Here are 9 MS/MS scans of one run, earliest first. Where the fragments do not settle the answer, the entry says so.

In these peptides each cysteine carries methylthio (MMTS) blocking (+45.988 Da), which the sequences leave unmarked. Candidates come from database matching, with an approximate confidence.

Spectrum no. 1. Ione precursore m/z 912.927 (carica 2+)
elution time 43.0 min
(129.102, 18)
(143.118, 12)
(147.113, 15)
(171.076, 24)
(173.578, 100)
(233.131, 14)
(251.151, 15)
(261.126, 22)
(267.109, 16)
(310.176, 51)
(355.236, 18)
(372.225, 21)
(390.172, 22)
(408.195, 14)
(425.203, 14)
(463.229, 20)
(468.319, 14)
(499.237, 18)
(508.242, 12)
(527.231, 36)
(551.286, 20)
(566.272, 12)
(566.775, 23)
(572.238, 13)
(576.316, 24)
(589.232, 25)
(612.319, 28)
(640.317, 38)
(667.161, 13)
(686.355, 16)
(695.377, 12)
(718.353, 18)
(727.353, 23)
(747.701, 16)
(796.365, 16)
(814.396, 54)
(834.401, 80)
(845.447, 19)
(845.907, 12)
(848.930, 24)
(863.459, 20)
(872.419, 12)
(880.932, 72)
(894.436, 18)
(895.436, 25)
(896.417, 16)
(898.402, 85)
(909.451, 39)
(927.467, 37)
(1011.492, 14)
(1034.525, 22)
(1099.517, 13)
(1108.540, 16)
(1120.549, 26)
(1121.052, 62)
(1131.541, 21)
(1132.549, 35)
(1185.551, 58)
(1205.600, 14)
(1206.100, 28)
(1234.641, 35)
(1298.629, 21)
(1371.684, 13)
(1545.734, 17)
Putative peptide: M[Oxidation]LEHLSSLPTQM[Oxidation]DYK
P(correct): 99%
PTMs: oxidation on M1 and oxidation on M12 | Calculated mass: 1823.8434 Da
Identified fragments: y1-H2O (129.102); y1 (147.113); a2 (233.131); b2 (261.126); y2 (310.176); b3 (390.172); y3 (425.203); b4-CH4SO (463.229); a4 (499.237); y4-CH4SO (508.242); b4 (527.231); y4 (572.238); b5-CH4SO (576.316); int(PTQM[Oxidation]D) (589.232); a5 (612.319); b5 (640.317); y12-CH4SO^2 (686.355); y12^2 (718.353); b6 (727.353); b7-H2O (796.365); b7 (814.396); y7-CH4SO (834.401); precursor-CH4SO^2 (880.932); y7 (898.402); b8-H2O (909.451); b8 (927.467); y8 (1011.492); y9-CH4SO (1034.525); y10 (1185.551); y11-CH4SO (1234.641); y11 (1298.629)

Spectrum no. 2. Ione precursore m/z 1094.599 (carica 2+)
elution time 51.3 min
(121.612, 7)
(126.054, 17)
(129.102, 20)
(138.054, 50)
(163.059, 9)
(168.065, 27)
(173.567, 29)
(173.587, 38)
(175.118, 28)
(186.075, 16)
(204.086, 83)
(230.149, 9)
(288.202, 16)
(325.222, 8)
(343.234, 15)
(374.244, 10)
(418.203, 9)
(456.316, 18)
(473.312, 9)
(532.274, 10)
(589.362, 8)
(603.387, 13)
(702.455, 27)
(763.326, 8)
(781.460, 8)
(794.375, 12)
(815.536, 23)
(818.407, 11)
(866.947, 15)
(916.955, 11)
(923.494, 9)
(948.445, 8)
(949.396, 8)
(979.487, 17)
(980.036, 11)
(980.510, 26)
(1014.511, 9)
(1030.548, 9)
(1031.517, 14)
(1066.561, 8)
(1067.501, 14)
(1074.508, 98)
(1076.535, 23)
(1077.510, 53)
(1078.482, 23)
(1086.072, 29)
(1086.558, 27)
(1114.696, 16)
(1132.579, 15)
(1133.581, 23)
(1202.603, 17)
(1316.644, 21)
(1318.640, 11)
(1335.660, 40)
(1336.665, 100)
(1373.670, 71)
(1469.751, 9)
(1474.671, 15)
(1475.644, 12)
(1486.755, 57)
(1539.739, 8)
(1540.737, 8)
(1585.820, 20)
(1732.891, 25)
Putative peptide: TKLIFVLGNKPLTSEENER
P(correct): 98%
PTMs: none | Calculated mass: 2187.1899 Da
Identified fragments: y1 (175.118); b2 (230.149); b3-H2O (325.222); b3 (343.234); int(LIF) (374.244); y3 (418.203); b4 (456.316); int(LIFV) (473.312); b5 (603.387); b6 (702.455); y6 (763.326); b7 (815.536); y15^2 (866.947); y16^2 (923.494); y17^2 (980.036); y9 (1074.508); b10 (1114.696); y10 (1202.603); y11 (1316.644); y12 (1373.670); y13 (1486.755); y14 (1585.820); y15 (1732.891)

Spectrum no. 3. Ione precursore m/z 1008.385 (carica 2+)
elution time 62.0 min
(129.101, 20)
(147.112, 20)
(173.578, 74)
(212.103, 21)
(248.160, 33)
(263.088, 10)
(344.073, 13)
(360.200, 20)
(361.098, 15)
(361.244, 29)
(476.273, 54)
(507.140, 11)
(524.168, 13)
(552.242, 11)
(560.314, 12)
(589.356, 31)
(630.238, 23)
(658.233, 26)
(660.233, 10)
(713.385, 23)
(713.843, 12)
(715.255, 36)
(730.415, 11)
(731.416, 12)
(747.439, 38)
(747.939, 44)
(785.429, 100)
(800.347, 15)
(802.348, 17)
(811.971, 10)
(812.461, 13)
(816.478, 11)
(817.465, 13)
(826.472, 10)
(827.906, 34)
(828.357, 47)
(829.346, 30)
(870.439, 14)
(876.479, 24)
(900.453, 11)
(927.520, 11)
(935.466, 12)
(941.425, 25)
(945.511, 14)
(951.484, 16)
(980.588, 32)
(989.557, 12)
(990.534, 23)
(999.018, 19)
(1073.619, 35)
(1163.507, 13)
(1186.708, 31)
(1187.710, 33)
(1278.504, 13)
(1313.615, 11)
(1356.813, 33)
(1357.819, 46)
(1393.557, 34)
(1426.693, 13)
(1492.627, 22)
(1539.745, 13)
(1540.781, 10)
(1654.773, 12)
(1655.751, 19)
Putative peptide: NPCYVDDNCDPQTVANR
P(correct): 99%
PTMs: only the fixed ones | Calculated mass: 2014.7642 Da
Identified fragments: b2 (212.103); b3-NH3 (344.073); y3 (360.200); b3 (361.098); b4-NH3 (507.140); b4 (524.168); y5 (560.314); y7 (785.429); y14^2 (828.357); y8 (900.453); y10 (1163.507); y11 (1278.504); y12 (1393.557); y13 (1492.627)

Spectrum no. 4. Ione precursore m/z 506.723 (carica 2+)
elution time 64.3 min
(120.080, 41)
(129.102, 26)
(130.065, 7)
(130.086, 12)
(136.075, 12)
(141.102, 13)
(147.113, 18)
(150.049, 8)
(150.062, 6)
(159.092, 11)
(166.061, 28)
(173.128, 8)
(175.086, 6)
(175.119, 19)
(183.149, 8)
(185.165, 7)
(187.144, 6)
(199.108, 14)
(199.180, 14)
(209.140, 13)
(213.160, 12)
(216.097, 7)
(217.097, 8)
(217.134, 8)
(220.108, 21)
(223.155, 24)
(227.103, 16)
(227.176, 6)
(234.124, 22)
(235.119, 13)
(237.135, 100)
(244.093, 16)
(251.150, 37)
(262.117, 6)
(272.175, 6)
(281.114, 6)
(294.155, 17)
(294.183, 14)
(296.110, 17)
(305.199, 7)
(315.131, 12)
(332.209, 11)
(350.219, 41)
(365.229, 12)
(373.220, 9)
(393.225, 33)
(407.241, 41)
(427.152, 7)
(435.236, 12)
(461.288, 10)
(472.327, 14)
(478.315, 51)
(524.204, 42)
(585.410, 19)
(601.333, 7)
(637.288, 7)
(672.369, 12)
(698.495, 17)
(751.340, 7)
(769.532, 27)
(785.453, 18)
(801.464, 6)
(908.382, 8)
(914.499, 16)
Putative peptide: NFNLPMCK
P(correct): 99%
PTMs: only the fixed ones | Calculated mass: 1011.4340 Da
Identified fragments: imm(F) (120.080); y1-H2O (129.102); y1-NH3 (130.086); y1 (147.113); a2 (234.124); b2 (262.117); y2 (296.110); y3 (427.152); y4 (524.204); y5 (637.288); y6 (751.340)

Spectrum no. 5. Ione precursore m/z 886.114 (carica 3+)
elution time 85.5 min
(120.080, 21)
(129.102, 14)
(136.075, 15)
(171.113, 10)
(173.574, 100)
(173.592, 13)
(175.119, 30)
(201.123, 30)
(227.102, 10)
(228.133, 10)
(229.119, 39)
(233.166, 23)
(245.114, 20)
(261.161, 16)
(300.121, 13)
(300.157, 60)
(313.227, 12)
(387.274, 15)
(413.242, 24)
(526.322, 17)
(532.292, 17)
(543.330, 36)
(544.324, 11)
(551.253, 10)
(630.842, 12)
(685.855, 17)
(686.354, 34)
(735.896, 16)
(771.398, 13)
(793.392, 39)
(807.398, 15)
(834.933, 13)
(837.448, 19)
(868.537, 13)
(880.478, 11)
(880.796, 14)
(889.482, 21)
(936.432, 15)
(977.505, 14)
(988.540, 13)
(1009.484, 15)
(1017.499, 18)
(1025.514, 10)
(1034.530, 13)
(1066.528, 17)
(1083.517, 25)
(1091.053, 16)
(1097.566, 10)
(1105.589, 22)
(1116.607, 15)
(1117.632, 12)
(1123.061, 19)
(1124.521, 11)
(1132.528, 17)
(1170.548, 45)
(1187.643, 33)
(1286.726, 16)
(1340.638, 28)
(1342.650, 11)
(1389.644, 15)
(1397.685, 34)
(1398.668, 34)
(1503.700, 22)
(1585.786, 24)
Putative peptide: DLAILLGM[Oxidation]LDPVEKDDNNMPVTAR
P(correct): 90%
PTMs: oxidation on M8 | Calculated mass: 2655.3248 Da
Identified fragments: y1 (175.119); a2 (201.123); b2 (229.119); b3 (300.157); b4 (413.242); b5 (526.322); y5 (543.330); y7-NH3 (771.398); y14^2 (793.392); y18^2 (1009.484); y9 (1017.499); y10 (1132.528); y12 (1389.644); y14 (1585.786)

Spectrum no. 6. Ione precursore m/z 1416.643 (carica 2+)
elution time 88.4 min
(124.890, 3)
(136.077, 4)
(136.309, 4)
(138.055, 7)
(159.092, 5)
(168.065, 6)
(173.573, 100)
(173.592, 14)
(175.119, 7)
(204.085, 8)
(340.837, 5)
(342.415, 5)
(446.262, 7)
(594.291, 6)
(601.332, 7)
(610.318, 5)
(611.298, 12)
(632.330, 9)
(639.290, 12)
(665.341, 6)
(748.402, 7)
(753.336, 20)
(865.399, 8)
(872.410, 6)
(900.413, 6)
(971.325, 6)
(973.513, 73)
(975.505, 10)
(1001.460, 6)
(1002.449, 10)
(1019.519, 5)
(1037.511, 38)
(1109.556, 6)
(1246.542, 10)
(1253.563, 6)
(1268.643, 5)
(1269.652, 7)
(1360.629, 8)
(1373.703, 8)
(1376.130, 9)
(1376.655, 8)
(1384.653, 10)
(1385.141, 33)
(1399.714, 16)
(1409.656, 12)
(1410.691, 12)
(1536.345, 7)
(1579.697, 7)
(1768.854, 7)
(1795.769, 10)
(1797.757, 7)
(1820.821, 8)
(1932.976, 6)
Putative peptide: LDWSHNFTNMLGYTDPQFTELM[Oxidation]R
P(correct): 90%
PTMs: oxidation on M22 | Calculated mass: 2831.2683 Da
Identified fragments: imm(Y) (136.077); imm(W) (159.092); y1 (175.119); y5-CH4SO (601.332); a5 (611.298); b5 (639.290); y5 (665.341); y6-CH4SO (748.402); b6 (753.336); a7 (872.410); b7 (900.413); y8-CH4SO (973.513); b8 (1001.460); b17-NH3^2 (1002.449); y8 (1037.511); b10 (1246.542); y10 (1253.563); precursor-CH4SO^2 (1384.653); b13 (1579.697); b15 (1795.769)

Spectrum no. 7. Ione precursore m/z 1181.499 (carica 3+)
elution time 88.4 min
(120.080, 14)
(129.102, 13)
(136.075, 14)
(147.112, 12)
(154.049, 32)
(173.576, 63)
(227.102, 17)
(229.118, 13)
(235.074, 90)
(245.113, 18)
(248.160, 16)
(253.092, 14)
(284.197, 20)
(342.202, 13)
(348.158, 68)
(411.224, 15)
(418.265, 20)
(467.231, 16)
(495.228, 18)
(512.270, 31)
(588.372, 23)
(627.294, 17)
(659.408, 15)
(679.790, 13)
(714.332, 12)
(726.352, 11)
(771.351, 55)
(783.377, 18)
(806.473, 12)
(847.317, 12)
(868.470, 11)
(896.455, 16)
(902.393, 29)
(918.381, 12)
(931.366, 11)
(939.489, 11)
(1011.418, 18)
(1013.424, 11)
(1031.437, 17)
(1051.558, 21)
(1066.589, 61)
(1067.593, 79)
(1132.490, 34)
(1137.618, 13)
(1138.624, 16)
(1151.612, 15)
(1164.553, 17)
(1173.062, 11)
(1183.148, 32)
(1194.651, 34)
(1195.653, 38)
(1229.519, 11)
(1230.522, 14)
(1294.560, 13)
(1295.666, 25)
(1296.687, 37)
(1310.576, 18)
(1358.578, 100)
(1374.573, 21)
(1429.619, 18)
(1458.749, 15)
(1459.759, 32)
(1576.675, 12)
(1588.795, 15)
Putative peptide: SM[Oxidation]LFMQWGQIVDHDM[Oxidation]DFAPETEMGSDTYTK
P(correct): 70%
Runners-up: SM[Oxidation]LFM[Oxidation]QWGQIVDHDMDFAPETEMGSDTYTK, 30%
The fragments leave the site open.
Identified fragments (top candidate): imm(F) (120.080); y1-H2O (129.102); imm(Y) (136.075); y1 (147.112); b2 (235.074); y2 (248.160); b3 (348.158); y3 (411.224); a4 (467.231); b4 (495.228); y4 (512.270); y5 (627.294); y12^2 (679.790); y6 (714.332); y7 (771.351); y8 (902.393); y9-H2O (1013.424); y9 (1031.437); y10 (1132.490); y12 (1358.578); y13 (1429.619); y14 (1576.675)

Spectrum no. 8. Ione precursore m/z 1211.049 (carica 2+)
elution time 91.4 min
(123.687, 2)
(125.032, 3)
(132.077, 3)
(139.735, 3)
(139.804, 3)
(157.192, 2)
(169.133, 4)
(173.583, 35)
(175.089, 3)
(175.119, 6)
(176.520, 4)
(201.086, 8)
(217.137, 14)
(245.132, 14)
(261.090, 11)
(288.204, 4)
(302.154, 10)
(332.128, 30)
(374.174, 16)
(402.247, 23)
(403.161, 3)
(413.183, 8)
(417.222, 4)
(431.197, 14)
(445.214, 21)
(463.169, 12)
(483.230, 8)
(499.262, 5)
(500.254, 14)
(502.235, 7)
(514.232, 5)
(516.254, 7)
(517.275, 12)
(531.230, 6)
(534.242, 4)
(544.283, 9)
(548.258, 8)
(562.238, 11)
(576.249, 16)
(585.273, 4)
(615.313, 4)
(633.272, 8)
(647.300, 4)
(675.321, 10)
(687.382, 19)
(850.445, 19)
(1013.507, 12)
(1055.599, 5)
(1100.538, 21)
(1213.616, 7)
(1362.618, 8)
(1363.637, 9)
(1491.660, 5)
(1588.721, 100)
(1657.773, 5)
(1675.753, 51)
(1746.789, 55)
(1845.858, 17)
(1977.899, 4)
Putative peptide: IMEAMVASPECLSYYGLDNIR
P(correct): 99%
PTMs: only the fixed ones | Calculated mass: 2420.0884 Da
Identified fragments: y1 (175.119); int(EA) (201.086); a2 (217.137); b2 (245.132); int(ME) (261.090); y2 (288.204); int(AMV) (302.154); int(MEA) (332.128); b3 (374.174); y3 (402.247); int(EAMV) (431.197); b4 (445.214); int(MEAM) (463.169); y4-H2O (499.262); y4-NH3 (500.254); y4 (517.275); a5 (548.258); b5 (576.249); b6 (675.321); y6 (687.382); y7 (850.445); y8 (1013.507); y9 (1100.538); y10 (1213.616); y11 (1362.618); y12 (1491.660); y13 (1588.721); y14 (1675.753); y15 (1746.789); y16 (1845.858)

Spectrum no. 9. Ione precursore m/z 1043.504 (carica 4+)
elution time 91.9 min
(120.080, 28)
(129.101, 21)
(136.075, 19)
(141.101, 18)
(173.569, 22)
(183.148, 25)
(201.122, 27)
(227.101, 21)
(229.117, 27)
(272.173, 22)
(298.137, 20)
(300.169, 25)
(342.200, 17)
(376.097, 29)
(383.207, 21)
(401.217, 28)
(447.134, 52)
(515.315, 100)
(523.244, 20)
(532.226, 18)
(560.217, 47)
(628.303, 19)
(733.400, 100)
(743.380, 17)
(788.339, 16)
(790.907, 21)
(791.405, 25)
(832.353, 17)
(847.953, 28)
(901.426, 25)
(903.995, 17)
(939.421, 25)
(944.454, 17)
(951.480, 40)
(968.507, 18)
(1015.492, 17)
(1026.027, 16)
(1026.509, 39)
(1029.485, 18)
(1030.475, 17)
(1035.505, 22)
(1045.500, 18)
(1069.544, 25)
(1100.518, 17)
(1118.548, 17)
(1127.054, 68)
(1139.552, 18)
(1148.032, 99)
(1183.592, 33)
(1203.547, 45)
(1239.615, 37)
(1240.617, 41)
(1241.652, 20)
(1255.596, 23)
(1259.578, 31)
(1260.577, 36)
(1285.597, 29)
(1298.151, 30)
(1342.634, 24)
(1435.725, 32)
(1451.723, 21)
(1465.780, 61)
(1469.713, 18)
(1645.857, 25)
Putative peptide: LWTLSANDMEDDSVDLIDSDELLDPEDLKRPDPASLK
P(correct): 90%
PTMs: none | Calculated mass: 4169.9838 Da
Identified fragments: y1-H2O (129.101); y4-NH3^2 (201.122); a2 (272.173); b2 (300.169); int(DLI) (342.200); b3-H2O (383.207); b3 (401.217); int(EDDS) (447.134); y5 (515.315); y13^2 (733.400); y14^2 (790.907); y14^2 M+1 (791.405); b8 (901.426); y16^2 (903.995); y17^2 (968.507); y18^2 (1026.027); y19^2 (1069.544); y20-NH3^2 (1118.548); y20^2 (1127.054); y21^2 (1183.592); y13 (1465.780)

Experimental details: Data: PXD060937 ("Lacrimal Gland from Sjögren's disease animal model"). Source species: Mus musculus. The sample: material: lacrimal gland; strain: BALB/c; health: healthy control; time: 38 weeks of age; extract: urea lysate, S-Trap tryptic digest. The digestion used trypsin. Instrument: Orbitrap Fusion ETD, HCD.